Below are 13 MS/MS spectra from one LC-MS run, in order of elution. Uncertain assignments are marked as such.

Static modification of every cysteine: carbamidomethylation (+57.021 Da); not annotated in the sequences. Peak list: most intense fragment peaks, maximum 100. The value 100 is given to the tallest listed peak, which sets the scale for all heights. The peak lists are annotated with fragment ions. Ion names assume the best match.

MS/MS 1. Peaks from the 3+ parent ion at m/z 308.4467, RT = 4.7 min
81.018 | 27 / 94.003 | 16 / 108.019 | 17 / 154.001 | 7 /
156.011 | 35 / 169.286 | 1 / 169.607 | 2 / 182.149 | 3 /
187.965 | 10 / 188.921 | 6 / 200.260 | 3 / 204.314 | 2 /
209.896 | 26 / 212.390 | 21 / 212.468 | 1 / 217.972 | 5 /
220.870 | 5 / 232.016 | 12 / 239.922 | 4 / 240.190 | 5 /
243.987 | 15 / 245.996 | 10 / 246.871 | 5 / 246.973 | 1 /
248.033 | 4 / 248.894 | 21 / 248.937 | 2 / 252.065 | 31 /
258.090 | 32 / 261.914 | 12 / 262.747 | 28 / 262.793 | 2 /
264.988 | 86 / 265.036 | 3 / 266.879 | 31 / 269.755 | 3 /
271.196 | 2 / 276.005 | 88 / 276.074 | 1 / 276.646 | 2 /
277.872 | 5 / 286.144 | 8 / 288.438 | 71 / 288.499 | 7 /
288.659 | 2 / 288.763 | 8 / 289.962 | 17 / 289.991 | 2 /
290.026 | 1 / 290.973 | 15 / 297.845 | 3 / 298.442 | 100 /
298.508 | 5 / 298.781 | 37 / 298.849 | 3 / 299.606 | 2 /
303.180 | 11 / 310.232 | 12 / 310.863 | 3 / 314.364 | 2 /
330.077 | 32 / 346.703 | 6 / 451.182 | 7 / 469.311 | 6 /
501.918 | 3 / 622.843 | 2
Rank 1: unidentified
Measured neutral mass: 922.318 Da

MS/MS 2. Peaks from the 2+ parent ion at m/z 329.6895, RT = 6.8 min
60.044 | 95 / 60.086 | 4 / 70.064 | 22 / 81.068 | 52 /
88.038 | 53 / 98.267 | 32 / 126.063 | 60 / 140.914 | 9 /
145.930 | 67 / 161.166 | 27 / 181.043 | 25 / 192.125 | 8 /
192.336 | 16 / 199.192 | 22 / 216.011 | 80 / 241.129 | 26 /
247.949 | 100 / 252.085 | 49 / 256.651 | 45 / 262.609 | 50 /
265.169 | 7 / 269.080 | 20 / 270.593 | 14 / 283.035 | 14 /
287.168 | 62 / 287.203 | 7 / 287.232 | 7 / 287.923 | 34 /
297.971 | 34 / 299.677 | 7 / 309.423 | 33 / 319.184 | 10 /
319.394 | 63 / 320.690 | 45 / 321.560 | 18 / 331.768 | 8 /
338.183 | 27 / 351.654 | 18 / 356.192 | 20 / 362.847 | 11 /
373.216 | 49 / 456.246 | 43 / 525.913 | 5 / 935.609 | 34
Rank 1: no confident match
Measured neutral mass: 657.364 Da

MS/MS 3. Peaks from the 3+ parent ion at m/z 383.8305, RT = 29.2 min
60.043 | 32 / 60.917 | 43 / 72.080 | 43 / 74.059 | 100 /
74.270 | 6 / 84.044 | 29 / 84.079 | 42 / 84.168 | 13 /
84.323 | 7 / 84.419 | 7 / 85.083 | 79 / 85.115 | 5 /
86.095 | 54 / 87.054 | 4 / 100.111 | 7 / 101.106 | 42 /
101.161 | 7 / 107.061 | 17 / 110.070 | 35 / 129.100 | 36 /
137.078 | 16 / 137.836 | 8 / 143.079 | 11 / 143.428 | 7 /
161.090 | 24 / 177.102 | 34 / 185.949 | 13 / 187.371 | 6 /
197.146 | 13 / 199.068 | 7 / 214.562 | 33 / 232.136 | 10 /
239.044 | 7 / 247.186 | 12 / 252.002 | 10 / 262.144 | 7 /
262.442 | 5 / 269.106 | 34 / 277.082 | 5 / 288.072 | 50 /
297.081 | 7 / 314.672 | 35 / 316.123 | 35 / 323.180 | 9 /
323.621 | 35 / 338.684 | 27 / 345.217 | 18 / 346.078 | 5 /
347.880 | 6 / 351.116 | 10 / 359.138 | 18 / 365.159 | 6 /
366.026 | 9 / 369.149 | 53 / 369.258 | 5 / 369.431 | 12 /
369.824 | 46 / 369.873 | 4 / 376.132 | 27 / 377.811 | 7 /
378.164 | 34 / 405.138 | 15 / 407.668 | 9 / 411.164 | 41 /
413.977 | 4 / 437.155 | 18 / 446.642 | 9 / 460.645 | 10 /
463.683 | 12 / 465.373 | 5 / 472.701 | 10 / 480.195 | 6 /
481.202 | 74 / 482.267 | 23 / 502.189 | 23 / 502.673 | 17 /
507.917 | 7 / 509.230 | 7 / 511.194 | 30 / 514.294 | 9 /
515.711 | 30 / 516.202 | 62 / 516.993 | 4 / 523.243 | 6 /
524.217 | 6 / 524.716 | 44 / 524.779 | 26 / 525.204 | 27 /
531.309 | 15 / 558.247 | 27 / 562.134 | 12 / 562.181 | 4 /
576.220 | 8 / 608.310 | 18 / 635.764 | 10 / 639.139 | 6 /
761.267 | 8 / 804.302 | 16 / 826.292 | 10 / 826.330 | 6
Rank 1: unknown
Measured neutral mass: 1148.470 Da

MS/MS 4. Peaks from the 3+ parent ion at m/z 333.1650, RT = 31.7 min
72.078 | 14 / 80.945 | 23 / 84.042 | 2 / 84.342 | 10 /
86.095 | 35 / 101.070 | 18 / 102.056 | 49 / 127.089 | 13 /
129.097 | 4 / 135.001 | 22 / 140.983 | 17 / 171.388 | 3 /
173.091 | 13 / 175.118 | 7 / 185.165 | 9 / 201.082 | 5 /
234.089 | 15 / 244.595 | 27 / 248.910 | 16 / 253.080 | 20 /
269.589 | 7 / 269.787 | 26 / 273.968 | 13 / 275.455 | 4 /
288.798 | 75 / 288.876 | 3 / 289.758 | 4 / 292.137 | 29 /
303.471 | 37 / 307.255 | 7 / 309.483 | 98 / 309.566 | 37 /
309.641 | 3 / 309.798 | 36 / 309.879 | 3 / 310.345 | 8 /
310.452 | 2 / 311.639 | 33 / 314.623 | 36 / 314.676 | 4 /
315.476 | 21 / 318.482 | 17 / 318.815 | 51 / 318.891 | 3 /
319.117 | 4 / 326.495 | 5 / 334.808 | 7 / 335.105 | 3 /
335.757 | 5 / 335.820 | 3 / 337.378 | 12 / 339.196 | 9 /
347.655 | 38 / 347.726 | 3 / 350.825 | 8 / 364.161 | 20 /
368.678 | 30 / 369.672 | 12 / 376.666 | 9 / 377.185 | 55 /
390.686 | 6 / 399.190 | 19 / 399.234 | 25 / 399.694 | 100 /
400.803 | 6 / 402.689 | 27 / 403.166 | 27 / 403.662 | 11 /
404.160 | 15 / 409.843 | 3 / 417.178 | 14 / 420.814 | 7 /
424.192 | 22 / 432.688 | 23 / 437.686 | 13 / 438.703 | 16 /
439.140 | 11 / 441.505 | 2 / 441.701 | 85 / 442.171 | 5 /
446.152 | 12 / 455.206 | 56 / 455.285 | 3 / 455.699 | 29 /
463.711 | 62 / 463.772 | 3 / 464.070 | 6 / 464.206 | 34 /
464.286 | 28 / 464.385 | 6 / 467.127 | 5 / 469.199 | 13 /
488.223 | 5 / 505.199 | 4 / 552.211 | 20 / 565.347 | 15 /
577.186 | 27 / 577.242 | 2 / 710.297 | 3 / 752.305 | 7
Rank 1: not identified
Measured neutral mass: 996.473 Da

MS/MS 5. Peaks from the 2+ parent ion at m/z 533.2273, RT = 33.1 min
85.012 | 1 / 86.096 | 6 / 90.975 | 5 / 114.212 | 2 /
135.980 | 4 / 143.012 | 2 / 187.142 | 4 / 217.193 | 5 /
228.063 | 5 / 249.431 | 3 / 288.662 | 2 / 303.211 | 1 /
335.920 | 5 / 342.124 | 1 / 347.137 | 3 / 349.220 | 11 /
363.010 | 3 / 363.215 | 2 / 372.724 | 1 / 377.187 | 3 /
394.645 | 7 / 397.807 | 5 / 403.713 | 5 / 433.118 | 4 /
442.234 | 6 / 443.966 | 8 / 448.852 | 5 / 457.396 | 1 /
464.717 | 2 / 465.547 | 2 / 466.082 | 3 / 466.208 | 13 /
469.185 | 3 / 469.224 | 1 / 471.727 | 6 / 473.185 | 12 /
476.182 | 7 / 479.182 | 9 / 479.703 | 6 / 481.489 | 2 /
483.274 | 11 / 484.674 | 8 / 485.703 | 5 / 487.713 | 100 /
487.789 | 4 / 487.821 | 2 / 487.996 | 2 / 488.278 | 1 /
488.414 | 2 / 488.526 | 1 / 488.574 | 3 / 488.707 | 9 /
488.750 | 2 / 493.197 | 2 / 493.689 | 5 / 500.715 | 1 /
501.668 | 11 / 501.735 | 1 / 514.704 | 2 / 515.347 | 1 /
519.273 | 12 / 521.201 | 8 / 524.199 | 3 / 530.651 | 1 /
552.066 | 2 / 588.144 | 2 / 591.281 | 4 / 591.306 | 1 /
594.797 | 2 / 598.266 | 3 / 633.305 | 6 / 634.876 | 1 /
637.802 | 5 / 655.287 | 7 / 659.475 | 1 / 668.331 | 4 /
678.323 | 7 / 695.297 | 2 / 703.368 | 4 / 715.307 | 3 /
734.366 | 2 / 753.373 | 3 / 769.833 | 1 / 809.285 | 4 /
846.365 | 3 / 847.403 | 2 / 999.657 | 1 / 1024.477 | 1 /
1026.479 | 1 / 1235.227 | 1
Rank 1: no peptide assigned
Measured neutral mass: 1064.440 Da

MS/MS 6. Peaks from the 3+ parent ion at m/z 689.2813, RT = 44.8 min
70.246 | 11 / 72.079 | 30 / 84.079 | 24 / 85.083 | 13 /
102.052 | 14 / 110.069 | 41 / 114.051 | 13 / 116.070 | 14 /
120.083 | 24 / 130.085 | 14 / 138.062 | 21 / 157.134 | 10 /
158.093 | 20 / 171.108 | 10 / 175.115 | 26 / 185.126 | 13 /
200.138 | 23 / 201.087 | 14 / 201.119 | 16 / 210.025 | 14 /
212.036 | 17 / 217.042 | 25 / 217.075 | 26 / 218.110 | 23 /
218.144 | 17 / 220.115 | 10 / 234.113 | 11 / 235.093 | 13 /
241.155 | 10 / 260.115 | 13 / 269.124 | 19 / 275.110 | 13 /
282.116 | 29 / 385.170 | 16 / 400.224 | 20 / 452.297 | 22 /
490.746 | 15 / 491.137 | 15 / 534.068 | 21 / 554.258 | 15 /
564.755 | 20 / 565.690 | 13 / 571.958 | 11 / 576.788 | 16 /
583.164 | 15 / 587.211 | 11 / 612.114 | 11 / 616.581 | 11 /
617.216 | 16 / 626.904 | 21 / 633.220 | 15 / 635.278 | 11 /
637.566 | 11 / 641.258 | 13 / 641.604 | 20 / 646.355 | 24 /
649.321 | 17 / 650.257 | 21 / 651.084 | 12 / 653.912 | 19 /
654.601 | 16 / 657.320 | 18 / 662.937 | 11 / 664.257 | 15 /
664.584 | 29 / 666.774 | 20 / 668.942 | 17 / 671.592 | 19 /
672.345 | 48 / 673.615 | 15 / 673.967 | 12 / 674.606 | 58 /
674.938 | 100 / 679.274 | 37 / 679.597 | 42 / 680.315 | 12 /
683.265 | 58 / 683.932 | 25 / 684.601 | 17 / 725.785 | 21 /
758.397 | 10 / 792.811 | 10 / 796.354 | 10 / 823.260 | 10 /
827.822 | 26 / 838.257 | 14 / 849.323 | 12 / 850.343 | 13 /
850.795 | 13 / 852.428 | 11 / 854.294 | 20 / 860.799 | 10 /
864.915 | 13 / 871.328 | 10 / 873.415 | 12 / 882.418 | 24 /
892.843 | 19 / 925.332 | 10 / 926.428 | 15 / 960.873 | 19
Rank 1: no peptide assigned
Measured neutral mass: 2064.822 Da

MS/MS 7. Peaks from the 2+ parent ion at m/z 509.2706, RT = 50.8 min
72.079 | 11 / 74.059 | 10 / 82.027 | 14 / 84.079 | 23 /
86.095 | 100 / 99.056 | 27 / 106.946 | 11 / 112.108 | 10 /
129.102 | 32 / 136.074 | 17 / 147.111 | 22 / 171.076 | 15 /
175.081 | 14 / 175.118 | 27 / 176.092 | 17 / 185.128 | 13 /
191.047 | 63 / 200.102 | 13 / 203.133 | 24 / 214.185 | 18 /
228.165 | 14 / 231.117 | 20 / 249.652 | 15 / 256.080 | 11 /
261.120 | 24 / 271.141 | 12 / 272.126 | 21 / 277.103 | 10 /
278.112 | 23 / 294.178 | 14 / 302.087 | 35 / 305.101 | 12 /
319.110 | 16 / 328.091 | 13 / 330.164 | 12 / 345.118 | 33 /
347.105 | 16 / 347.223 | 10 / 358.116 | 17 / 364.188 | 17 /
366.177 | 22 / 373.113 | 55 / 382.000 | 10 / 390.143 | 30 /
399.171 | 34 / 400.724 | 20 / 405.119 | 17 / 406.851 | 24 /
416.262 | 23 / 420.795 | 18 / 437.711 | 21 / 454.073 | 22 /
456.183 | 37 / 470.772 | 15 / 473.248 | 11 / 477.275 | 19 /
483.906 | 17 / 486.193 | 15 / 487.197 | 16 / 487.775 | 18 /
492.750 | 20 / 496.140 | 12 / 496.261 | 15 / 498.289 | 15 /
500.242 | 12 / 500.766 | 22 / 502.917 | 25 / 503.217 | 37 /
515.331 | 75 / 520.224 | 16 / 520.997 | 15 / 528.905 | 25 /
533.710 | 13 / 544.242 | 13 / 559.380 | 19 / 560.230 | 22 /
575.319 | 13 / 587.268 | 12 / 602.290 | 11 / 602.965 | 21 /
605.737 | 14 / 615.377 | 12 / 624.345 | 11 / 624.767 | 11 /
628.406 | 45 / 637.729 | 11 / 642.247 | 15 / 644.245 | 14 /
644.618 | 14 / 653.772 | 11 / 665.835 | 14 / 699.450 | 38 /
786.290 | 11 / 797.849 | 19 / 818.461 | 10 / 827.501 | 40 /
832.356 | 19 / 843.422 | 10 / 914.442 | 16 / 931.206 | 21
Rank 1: not identified
Measured neutral mass: 1016.527 Da

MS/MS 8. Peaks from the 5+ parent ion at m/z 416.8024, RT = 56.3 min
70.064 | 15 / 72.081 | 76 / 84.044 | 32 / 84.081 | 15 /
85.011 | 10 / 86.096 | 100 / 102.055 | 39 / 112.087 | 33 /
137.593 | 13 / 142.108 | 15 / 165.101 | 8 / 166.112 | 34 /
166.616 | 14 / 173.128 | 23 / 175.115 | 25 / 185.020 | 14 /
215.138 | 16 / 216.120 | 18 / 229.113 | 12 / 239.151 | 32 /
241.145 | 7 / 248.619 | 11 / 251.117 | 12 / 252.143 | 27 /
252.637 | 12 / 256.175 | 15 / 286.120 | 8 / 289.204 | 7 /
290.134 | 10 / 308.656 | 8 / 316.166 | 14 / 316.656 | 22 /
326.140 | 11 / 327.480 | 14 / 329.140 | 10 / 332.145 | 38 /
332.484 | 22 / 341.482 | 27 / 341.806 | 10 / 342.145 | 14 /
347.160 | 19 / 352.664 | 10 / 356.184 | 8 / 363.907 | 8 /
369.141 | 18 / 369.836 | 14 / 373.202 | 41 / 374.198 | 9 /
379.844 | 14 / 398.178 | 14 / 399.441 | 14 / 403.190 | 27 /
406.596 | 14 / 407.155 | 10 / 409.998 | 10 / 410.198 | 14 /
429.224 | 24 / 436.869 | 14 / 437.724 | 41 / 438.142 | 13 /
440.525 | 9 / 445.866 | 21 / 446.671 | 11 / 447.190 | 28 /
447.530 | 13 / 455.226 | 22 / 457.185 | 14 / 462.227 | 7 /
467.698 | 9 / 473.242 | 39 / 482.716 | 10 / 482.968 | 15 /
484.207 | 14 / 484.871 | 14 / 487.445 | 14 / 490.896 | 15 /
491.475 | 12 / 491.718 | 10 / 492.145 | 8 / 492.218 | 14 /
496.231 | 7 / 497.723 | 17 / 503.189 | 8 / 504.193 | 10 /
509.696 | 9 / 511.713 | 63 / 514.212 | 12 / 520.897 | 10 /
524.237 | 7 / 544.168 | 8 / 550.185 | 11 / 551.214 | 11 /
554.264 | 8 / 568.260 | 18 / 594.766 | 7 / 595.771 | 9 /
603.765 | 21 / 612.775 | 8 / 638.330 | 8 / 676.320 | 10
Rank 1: none found
Measured neutral mass: 2078.976 Da

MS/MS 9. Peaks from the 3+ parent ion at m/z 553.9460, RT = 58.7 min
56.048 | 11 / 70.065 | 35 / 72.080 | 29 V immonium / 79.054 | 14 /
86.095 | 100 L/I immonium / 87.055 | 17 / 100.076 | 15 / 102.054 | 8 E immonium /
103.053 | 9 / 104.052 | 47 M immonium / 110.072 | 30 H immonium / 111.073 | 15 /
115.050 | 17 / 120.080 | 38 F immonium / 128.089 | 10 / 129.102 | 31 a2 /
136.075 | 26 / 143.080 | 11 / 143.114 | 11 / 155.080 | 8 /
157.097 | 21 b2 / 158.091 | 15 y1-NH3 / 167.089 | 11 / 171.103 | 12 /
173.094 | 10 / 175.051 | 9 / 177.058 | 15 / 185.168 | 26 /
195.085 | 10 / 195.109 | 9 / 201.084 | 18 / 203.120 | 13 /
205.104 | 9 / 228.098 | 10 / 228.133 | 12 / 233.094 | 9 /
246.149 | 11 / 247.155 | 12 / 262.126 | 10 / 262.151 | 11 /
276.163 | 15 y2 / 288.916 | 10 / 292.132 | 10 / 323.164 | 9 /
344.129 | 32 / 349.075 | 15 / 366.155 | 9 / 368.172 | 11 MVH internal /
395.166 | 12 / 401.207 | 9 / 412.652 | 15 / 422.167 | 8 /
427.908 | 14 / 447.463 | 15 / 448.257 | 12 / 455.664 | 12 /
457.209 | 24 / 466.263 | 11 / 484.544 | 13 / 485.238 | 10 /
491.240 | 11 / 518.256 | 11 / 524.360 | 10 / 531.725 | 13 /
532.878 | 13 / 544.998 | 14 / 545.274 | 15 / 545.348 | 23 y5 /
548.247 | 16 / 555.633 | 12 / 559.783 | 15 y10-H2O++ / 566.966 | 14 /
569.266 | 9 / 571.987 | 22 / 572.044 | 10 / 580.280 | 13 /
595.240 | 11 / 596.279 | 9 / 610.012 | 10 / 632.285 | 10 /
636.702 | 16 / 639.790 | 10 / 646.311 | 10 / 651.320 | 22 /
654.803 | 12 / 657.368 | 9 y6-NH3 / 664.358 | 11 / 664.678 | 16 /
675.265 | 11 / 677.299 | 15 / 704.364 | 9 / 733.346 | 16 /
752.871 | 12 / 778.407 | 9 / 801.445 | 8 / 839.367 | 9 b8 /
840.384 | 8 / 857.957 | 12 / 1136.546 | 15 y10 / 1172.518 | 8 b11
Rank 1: GVMVHGEEFEGVITR
Est. probability: 40%
Measured neutral mass: 1658.816 Da

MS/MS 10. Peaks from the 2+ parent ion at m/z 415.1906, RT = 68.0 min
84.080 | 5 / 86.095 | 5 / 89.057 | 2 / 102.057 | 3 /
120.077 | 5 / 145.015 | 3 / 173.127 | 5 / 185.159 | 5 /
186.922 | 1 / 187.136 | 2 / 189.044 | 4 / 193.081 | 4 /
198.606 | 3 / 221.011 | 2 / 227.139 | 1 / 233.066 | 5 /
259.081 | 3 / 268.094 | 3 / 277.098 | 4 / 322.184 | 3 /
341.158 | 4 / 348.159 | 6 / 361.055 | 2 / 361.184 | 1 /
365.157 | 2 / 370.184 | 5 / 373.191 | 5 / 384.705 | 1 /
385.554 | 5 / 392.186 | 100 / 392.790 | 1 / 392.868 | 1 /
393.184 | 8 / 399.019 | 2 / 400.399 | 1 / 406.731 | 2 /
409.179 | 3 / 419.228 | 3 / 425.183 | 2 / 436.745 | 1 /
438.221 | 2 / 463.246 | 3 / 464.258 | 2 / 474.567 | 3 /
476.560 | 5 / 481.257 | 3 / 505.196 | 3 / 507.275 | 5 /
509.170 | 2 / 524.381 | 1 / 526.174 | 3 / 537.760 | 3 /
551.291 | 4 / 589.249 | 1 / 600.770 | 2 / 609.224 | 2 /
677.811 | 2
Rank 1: unidentified
Measured neutral mass: 828.367 Da

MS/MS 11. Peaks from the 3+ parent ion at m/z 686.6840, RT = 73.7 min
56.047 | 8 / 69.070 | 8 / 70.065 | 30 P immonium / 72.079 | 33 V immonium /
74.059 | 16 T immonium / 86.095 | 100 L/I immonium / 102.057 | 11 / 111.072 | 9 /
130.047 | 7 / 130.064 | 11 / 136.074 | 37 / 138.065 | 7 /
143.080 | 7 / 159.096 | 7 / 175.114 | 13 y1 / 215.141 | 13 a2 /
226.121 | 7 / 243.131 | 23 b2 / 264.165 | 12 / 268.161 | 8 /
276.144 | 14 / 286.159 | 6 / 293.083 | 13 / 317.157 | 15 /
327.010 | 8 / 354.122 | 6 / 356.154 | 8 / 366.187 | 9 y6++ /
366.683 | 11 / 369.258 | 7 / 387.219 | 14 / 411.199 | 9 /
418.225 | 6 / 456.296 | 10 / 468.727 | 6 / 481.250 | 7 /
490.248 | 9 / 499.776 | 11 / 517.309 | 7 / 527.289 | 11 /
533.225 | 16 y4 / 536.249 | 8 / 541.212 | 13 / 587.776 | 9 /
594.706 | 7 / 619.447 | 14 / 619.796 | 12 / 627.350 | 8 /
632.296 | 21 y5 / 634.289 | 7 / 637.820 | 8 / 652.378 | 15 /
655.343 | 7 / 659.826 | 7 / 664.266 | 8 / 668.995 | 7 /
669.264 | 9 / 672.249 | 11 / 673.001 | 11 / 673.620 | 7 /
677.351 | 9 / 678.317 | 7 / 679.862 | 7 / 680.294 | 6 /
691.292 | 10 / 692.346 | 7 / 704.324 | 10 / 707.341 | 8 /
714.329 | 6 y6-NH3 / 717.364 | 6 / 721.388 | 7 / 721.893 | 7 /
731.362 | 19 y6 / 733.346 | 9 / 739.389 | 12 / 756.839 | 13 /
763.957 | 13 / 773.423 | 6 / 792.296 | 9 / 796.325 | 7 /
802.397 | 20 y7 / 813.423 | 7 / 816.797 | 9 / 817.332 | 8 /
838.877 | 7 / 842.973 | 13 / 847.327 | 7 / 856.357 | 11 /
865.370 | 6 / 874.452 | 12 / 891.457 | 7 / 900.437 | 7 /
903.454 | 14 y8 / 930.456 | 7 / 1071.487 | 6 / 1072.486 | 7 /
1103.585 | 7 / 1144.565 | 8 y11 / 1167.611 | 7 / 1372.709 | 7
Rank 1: LESVSTAPEGALTAVVDNER
Est. probability: 90%
Bond coverage: 8 of 19
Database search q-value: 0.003
From protein: Actinobacteria/chloroflexi VLRF1 release factor domain-containing protein (HFX_2662, I3R7Y0)
Location: 94-113
Measured neutral mass: 2057.030 Da

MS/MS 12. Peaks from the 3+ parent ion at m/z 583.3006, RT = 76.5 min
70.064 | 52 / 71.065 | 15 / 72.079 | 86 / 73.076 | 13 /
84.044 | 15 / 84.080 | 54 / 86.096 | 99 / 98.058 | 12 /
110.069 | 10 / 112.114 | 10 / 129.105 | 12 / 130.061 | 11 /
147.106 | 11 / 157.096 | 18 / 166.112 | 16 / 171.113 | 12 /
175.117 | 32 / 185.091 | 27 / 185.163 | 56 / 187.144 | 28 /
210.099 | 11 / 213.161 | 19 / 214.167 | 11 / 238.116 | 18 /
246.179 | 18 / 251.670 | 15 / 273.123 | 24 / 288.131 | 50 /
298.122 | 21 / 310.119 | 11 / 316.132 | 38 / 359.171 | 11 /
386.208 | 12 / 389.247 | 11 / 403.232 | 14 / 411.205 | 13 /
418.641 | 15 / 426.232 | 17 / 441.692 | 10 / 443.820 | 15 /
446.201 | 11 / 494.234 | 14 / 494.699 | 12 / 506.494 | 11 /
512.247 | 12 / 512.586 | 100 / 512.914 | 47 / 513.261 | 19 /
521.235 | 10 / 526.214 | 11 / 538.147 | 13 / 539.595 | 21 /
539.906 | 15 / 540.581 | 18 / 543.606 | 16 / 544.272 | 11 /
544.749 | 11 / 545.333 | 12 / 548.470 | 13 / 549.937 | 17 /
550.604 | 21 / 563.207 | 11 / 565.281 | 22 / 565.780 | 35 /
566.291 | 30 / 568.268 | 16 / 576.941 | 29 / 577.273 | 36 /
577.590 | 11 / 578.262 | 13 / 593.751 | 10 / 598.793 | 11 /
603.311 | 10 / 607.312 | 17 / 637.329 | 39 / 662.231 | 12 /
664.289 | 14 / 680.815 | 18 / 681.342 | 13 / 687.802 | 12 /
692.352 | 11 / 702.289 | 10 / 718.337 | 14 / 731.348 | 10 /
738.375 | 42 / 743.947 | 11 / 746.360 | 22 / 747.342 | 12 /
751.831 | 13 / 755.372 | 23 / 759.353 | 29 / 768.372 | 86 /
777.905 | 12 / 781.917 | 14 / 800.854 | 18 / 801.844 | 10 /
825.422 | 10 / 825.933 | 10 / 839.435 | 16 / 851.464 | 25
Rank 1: unknown
Measured neutral mass: 1746.880 Da

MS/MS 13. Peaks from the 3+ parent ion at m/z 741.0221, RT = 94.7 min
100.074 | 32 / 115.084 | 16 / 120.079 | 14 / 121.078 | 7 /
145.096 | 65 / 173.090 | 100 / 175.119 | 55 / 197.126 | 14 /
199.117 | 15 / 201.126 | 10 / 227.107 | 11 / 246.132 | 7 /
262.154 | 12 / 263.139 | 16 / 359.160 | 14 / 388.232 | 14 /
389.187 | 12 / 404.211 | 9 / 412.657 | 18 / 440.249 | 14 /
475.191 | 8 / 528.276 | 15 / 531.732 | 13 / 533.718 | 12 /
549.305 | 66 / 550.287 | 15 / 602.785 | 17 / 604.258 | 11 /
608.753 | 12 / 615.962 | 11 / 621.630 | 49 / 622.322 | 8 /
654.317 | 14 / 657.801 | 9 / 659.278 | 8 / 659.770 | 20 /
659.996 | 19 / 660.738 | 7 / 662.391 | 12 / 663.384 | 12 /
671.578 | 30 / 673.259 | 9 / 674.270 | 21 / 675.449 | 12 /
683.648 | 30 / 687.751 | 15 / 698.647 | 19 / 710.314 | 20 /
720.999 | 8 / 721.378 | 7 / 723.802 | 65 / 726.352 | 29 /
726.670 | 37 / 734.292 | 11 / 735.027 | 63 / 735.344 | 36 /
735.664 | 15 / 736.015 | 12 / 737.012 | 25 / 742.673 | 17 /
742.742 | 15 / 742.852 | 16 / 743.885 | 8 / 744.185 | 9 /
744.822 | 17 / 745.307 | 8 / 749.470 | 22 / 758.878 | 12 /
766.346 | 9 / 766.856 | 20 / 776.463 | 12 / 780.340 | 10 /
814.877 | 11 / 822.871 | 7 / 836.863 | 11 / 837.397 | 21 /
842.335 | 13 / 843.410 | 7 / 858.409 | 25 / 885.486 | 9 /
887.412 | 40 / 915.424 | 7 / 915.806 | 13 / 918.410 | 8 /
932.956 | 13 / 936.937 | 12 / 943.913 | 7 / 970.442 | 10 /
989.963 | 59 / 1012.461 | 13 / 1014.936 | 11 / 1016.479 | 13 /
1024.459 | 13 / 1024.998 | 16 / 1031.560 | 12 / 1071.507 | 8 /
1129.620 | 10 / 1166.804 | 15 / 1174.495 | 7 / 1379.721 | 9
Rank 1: unassigned
Measured neutral mass: 2220.044 Da

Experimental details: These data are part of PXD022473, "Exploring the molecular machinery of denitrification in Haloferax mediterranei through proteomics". Origin (species): Haloferax mediterranei ATCC 33500. Protease: trypsin. The method of fragmentation was CID.